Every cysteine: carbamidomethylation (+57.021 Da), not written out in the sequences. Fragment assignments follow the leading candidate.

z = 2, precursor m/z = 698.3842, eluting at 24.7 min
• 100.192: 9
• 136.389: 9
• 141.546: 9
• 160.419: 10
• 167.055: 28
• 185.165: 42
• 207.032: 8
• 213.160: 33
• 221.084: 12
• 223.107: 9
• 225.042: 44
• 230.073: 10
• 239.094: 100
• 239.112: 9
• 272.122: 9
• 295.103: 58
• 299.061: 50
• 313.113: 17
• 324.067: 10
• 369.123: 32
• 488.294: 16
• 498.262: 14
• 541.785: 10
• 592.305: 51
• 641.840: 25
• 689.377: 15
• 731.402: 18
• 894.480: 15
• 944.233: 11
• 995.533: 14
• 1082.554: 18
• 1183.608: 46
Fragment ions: y5 488.294; y7 +KD 731.402; y8 +Y 894.480; y9 +T 995.533; y9²⁺ 498.262; y10 +S 1082.554; y10²⁺ 541.785; y11 +T 1183.608; y11²⁺ 592.305; y12²⁺ +V 641.840; b2 +IV 213.160; a2 185.165; prec-H2O²⁺ 689.377
Suggested sequence: IVTSTYKDGKGAR (0.99)
PTMs: none
Theoretical neutral mass: 1394.7518 Da
Mass error: +1.5 ppm
Intensity explained: 42%
Bond coverage: 7 of 12
Protein match: Cathepsin Z (CTSZ, Q9UBR2)
Species: Homo sapiens

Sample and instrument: Species listed for the study: Homo sapiens and Mus musculus. enzyme=trypsin. Spectra were acquired on Q Exactive.